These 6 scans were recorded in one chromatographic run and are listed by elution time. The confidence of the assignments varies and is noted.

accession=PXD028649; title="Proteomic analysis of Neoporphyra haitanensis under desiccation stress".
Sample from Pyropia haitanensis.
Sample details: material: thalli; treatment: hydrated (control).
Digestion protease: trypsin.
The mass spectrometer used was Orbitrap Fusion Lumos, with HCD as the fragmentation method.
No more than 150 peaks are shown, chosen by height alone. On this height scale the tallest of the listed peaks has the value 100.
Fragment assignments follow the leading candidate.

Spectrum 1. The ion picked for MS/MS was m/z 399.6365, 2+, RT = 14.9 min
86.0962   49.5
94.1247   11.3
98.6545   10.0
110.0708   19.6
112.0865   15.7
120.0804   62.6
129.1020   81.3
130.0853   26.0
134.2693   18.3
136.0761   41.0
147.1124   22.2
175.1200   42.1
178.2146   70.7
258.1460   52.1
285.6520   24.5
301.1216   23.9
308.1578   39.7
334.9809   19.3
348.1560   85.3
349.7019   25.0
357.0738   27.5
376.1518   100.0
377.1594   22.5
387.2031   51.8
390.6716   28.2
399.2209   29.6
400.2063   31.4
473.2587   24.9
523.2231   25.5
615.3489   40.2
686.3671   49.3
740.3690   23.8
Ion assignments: no ion series assigned
Interpretation: unknown

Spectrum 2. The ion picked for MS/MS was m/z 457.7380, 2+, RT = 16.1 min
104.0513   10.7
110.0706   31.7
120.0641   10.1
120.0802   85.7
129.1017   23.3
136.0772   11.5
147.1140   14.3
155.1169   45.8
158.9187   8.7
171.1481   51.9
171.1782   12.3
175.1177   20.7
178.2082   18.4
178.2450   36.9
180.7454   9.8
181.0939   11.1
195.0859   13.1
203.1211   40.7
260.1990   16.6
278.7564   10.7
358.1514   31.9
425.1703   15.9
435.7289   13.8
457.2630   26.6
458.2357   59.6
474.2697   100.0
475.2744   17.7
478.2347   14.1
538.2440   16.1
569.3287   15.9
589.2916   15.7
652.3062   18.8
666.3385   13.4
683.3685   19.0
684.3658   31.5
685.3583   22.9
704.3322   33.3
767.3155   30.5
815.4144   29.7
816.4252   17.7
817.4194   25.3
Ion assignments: no ion series assigned
Interpretation: unknown

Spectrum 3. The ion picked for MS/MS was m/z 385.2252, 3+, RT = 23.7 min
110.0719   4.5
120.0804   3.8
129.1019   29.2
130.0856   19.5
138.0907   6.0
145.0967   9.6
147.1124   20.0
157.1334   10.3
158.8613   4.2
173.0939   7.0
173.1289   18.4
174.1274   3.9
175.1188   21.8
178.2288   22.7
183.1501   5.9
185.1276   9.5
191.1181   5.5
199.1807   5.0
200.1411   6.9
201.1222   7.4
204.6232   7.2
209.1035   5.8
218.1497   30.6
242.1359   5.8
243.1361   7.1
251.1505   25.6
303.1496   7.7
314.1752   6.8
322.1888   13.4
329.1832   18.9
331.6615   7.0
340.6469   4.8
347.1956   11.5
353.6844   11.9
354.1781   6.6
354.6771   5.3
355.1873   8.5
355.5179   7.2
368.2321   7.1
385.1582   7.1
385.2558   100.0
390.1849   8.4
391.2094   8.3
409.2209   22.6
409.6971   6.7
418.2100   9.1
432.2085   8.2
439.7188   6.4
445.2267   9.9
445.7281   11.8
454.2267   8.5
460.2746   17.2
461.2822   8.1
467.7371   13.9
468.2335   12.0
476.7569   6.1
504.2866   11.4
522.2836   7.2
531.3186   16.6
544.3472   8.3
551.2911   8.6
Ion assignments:
y2: 218.1497
y1-H2O: 129.1019
b2: 251.1505
b4: 409.2209
y1: 147.1124
y1-NH3: 130.0856
y3-H2O: 329.1832
y4: 460.2746
y5: 531.3186
b3: 322.1888
y3: 347.1956
b10^2+: 504.2866
b4-H2O: 391.2094
y4 iso1: 461.2822
y2-NH3: 201.1222
y2-H2O: 200.1411
Imm-H: 110.0719
Interpretation: LHASLTALEAK, 99%
Modified residues: none
Calculated mass: 1152.6503 Da
Cleavages seen: 8 of 10

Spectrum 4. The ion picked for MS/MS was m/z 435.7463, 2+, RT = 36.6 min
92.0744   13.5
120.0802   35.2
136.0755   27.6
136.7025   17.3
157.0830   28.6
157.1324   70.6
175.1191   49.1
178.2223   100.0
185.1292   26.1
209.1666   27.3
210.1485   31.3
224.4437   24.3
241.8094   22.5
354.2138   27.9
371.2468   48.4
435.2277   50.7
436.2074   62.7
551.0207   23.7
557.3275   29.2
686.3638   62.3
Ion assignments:
a2: 157.1324
y5: 686.3638
y1: 175.1191
y3: 371.2468
y4: 557.3275
y3-NH3: 354.2138
b2: 185.1292
Interpretation: ALEWPVR, 80%

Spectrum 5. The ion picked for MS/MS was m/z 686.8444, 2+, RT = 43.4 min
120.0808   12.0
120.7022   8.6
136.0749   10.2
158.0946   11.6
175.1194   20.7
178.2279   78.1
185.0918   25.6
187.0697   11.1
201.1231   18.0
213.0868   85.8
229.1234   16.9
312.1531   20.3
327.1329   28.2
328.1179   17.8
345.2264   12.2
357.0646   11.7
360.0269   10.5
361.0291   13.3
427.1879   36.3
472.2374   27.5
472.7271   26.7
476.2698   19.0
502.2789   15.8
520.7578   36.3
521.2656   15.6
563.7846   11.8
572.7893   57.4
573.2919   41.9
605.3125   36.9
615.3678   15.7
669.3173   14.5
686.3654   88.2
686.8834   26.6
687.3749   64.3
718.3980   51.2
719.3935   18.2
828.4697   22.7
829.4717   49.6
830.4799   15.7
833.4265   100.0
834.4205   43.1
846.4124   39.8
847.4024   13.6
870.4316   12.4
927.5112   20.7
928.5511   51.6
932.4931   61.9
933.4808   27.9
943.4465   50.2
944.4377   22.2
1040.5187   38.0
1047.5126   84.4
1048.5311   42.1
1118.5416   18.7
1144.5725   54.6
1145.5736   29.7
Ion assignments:
y7: 833.4265
y9: 1047.5126
y8: 932.4931
y10^2+: 572.7893
y10: 1144.5725
y6: 718.3980
y10^2+ iso1: 573.2919
y5: 605.3125
int DPDV: 427.1879
y10 iso1: 1145.5736
y1: 175.1194
y4: 476.2698
a2: 201.1231
int DPD: 328.1179
b2: 229.1234
int PDVDLE: 669.3173
y3: 345.2264
y10-H2O^2+: 563.7846
y1-NH3: 158.0946
Interpretation: LDPDVDLEMVAR, 99%
Modified residues: none
Calculated mass: 1371.6704 Da
Cleavages seen: 9 of 11

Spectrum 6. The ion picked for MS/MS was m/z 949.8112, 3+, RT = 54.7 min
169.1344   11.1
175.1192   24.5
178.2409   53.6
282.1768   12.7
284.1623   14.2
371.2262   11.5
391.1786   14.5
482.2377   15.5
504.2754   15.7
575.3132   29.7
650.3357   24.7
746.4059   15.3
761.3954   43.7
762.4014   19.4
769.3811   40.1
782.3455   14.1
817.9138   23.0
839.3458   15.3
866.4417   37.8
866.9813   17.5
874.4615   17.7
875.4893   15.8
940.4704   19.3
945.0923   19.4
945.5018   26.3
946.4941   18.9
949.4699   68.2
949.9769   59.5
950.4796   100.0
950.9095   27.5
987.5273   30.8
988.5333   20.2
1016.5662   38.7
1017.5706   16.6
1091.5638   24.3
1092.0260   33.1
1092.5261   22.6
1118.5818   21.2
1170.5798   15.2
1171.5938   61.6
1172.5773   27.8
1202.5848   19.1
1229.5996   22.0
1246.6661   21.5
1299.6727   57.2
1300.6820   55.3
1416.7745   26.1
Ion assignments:
y12: 1299.6727
y12 iso1: 1300.6820
y6: 761.3954
y9: 1016.5662
y5: 575.3132
y8: 945.5018
y12^2+: 650.3357
y1: 175.1192
y6 iso1: 762.4014
y7: 874.4615
y9 iso1: 1017.5706
y4: 504.2754
b3: 282.1768
Interpretation: ALPVSPTPPEGGTAGDTPGEAALWAELSR, 90%
Modified residues: none
Calculated mass: 2846.4087 Da
Cleavages seen: 9 of 28